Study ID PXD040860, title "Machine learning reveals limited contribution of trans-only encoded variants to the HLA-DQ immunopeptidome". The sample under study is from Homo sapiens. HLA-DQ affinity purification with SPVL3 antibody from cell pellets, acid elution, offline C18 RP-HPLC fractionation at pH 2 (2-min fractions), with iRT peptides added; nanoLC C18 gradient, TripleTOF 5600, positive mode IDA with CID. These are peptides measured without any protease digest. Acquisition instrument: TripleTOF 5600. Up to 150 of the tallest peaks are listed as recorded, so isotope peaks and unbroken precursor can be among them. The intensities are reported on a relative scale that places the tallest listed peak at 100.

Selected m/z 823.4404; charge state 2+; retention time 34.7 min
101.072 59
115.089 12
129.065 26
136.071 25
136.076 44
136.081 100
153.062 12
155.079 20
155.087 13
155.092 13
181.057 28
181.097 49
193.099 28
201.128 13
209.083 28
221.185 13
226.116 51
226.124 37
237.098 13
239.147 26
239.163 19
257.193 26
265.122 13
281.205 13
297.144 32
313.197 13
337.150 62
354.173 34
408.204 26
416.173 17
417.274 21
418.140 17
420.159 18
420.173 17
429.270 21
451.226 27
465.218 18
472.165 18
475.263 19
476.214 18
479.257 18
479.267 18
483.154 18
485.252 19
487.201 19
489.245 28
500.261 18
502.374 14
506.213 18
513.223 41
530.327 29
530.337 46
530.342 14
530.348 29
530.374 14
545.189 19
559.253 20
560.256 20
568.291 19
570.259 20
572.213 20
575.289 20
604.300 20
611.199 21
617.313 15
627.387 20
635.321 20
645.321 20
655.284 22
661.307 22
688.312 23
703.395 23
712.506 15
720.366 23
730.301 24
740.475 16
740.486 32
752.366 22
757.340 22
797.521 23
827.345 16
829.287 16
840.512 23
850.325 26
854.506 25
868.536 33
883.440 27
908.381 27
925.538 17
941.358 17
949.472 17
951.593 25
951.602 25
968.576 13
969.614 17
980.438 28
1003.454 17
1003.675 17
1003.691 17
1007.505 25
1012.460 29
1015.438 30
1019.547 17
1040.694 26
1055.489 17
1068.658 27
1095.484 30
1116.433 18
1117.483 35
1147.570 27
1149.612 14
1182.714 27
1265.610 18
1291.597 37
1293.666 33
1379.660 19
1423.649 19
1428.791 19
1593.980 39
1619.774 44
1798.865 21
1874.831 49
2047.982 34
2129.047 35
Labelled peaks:
| m/z | ion |
|---|---|
| 417.274 | b3 +RFI |
| 530.348 | b4 +L |
| 627.387 | b5 +P |
| 740.486 | b6 +I |
| 797.521 | b7 +G |
| 868.536 | b8 +A |
| 969.614 | b9 +T |
| 1068.658 | b10 +V |
| 1182.714 | b11 +N |
| 1428.791 | b13 +MD |
| 951.593 | b9-H2O |
Sequence: RFILPIGATVNMDGAA
Confidence in the match: probable
Share of listed intensity explained: 9%; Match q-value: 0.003; Residues the ladder does not order: R1-I3, M12-D13, G14-A16